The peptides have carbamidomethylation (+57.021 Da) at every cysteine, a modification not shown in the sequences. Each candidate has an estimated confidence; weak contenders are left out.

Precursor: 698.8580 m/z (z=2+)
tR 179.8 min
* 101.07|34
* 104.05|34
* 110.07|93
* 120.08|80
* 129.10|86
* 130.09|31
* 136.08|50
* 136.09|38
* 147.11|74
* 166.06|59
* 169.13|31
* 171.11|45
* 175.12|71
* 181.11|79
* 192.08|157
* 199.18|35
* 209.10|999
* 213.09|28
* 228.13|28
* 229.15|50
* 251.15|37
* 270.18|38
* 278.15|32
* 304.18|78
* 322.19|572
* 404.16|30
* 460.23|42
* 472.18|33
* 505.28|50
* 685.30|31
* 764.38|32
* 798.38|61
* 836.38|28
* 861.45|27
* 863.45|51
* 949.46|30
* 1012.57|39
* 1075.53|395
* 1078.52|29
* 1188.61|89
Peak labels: {"147.11": "y1", "278.15": "y2", "505.28": "y4", "764.38": "y6", "863.45": "y7", "1075.53": "y9", "1188.61": "y10", "209.10": "b2", "322.19": "b3", "129.10": "y1-H2O", "130.09": "y1-NH3", "304.18": "b3-H2O", "181.11": "a2", "213.09": "int(PD)", "228.13": "int(NL)", "251.15": "int(HL)", "472.18": "int(PDVC)", "685.30": "int(PDVCVN)", "104.05": "imm M", "110.07": "imm H"}
Assignment: AHLPDVCVNLMK
Estimated confidence: secure
Modifications: only the fixed ones
Formula: C60H101N17O17S2
Monoisotopic mass: 1395.7003 Da
From protein: DNA-dependent protein kinase catalytic subunit (PRKDC, P78527)
Residues: 1393-1404
Organism: Homo sapiens
Precursor neutral mass: 1395.701 Da
Stretches of unproven order: A1-H2, P4-D5, C7-V8, N9-L10

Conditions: The analysed material came from Homo sapiens. Experimental condition: material: peripheral blood mononuclear cell nuclear extract; treatment: none (nuclear proteome); extract: nuclear extract, FASP digest; method: label-free, SAX fractionation; fraction: SAX pH 11. The data were collected using HCD fragmentation.